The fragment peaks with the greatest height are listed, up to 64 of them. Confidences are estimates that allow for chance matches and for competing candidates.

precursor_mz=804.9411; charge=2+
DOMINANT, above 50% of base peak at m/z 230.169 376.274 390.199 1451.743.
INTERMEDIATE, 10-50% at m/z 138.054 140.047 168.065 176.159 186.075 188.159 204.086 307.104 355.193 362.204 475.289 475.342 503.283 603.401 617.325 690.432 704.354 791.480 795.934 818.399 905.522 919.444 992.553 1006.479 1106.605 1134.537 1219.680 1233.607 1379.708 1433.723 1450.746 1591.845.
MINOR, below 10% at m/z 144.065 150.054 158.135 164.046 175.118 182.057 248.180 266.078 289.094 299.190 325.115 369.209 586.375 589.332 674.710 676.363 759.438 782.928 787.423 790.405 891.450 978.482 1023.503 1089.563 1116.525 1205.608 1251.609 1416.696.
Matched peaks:
376.274	y1
475.342	y2
603.401	y3
690.432	y4
791.480	y5
905.522	y6
992.553	y7
1106.605	y8
1219.680	y9
390.199	b1
503.283	b2
617.325	b3
704.354	b4
818.399	b5
919.444	b6
1006.479	b7
1134.537	b8
1233.607	b9
586.375	y3-NH3
1089.563	y8-NH3
1116.525	b8-H2O
362.204	a1
475.289	a2
589.332	a3
676.363	a4
790.405	a5
891.450	a6
978.482	a7
1205.608	a9
795.934	precursor-H2O^2
230.169	intact tag
Call: [+229.1629]-C[+57.0215]INSNTSQVK[+229.1629] 99%
Elemental formula: C61[13C]8H119N17[15N]2O22S
Calculated mass: 1607.8707 Da
Precursor error: -1.9 ppm
Bonds covered: 9 of 9
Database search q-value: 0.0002
Species: Nematostella vectensis
Neutral mass: 1607.868 Da

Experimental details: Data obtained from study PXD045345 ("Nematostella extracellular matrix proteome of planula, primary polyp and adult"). In terms of species, the sample is from Nematostella vectensis. The sample: material: decellularized mesoglea (extracellular matrix). Peptides were generated by digestion with trypsin. The instrument used was Q Exactive.